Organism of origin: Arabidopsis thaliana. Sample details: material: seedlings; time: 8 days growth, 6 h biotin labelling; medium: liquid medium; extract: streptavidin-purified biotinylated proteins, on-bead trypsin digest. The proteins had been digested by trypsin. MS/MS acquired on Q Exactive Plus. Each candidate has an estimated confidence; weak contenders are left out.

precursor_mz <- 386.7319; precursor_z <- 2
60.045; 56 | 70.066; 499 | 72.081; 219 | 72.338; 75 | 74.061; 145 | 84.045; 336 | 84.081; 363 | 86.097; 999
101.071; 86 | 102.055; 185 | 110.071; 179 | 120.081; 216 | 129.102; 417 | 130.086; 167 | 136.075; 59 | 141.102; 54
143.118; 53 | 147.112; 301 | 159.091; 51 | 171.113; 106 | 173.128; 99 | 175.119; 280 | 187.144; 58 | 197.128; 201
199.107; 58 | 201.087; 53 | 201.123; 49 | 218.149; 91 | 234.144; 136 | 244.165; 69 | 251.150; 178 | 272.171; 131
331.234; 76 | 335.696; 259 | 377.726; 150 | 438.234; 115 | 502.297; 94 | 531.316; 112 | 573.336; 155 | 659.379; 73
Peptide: QLAELAK (confidence 0.98)
Precursor mass error: +0.2 ppm; Bonds covered: 4 of 6; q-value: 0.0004; Neutral mass: 771.449 Da
Matched peaks: 147.112 = y1 | 218.149 = y2 | 331.234 = y3 | 531.316 = y5 | 129.102 = y1-18 | 130.086 = y1-17 | 201.123 = y2-17 | 101.071 = a1 | 377.726 = p-18(2+) | 84.045 = immonium E-18 | 84.081 = immonium K-17 | 86.097 = immonium L/I | 102.055 = immonium E